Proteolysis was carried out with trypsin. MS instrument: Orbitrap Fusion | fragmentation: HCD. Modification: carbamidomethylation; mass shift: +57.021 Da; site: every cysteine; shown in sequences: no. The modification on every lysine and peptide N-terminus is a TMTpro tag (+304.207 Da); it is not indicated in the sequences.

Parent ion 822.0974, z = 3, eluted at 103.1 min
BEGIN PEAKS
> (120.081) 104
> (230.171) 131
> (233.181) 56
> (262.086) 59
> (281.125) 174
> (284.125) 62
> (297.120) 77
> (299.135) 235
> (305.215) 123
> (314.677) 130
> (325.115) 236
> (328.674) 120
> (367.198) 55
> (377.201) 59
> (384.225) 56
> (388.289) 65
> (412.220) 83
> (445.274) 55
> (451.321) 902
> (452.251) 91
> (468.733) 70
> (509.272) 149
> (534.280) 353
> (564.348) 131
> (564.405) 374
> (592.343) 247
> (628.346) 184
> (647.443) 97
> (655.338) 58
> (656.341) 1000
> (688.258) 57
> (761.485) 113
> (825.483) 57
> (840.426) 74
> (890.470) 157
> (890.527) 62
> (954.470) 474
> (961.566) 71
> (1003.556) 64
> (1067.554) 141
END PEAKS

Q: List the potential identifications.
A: M(ox)GFPSNIVDSAAENM(ox)IK
Estimated probability: 99%

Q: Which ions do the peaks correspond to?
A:
immonium F	120.081
internal-NM(ox)	262.086
internal-PSN-H2O	281.125
internal-PSN	299.135
whole tag	305.215
internal-PSNI	412.220
b(2)-CH4SO	445.274
y(1)	451.321
b(1)	452.251
b(2)	509.272
y(2)	564.405
b(3)-CH4SO	592.343
a(3)	628.346
y(3)-CH4SO	647.443
b(3)	656.341
y(4)-CH4SO	761.485
y(4)	825.483
b(5)	840.426
b(6)-CH4SO	890.470
y(5)-CH4SO	890.527
b(6)	954.470
y(6)-CH4SO	961.566
b(7)-CH4SO	1003.556
b(7)	1067.554

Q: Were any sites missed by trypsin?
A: It has none.

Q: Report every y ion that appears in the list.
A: y1, y2 and y4.

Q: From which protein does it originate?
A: Succinate--CoA ligase [ADP-forming] subunit beta, mitochondrial (Sucla2, A0A8I6A1U8), residues 228 to 244; it is shared, with other genes numbering 1.